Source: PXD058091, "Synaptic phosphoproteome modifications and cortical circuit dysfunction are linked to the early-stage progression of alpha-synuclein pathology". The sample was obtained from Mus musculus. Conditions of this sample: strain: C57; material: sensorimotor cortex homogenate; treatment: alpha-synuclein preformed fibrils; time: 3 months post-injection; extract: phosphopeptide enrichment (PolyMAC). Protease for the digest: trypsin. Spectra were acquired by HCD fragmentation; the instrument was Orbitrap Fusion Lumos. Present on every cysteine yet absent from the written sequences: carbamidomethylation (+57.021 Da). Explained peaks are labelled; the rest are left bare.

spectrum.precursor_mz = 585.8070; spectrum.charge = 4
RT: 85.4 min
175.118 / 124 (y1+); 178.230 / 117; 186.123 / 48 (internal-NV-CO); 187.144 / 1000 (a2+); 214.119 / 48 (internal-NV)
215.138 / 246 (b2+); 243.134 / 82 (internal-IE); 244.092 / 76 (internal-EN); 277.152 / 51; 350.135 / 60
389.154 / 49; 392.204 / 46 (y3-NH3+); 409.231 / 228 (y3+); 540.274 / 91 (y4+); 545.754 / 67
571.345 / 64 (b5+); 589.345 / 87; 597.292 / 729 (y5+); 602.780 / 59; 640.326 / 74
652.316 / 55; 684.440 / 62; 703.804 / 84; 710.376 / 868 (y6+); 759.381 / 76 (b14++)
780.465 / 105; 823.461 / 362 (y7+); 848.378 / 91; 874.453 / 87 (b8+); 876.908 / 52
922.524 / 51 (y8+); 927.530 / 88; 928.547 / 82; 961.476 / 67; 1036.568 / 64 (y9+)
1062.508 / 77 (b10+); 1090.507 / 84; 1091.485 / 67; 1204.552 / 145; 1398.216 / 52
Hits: {"TIIDKSSEMGIENVILGMPHR": "firm"}
Modifications: none | Elemental formula: C100H170N28O32S2 | Theoretical neutral mass: 2339.1977 Da | Matched intensity: 73% | Backbone bonds with an ion: 12 of 20 | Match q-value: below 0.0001 | Protein: 2-oxoglutarate dehydrogenase-like, mitochondrial (Ogdhl, E9Q7L0) | Order not shown by the fragments: T1-I2, I3-K5, S6-E8, M9-G10, I11-E12, P19-H20